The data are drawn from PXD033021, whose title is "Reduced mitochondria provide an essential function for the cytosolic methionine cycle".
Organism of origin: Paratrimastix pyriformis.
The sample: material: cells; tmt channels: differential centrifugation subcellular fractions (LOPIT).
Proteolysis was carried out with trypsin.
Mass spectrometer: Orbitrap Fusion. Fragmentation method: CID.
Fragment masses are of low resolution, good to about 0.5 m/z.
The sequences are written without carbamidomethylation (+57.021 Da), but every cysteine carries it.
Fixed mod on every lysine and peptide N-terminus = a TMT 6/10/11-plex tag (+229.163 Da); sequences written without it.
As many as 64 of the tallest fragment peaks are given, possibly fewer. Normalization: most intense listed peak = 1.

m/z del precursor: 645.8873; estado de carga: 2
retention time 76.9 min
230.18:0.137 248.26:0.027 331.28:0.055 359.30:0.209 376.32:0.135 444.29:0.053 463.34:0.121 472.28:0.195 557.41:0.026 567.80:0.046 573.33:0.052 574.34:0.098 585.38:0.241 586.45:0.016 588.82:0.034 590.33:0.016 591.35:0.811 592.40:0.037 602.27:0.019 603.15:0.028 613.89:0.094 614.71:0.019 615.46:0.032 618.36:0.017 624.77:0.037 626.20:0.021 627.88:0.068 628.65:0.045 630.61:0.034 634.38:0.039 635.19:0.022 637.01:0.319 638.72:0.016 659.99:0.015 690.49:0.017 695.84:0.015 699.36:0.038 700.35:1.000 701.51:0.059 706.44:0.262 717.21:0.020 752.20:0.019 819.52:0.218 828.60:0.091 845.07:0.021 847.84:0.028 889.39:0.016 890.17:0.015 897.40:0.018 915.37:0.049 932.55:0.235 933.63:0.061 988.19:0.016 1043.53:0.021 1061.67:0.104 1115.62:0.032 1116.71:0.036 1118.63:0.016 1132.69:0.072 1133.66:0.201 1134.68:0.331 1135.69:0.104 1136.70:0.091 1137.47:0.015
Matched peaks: y1 (376.32); y2 (463.34); y3 (591.35); y4 (706.44); y5 (819.52); y6 (932.55); b1 (359.30); b2 (472.28); b3 (585.38); b4 (700.35); b5 (828.60); y3-H2O (573.33); y3-NH3 (574.34); a1 (331.28); a2 (444.29); a3 (557.41); precursor-H2O²⁺ (637.01); b3 iso1 (586.45); y3 iso1 (592.40); b4 iso1 (701.51); y6 iso1 (933.63)
Best hit: ELLDQSK - almost certain, 99%
PTMs: only the fixed ones | Molecular formula: C51[13C]8H101N11[15N]2O18 | Monoisotopic mass: 1289.7597 Da | Mass error: +0.3 ppm | Source protein: IQ calmodulin-binding motif protein (PAPYR_3315, A0ABQ8UPU4) | Protein positions: 621-627 | Order not fixed by the main ion series: none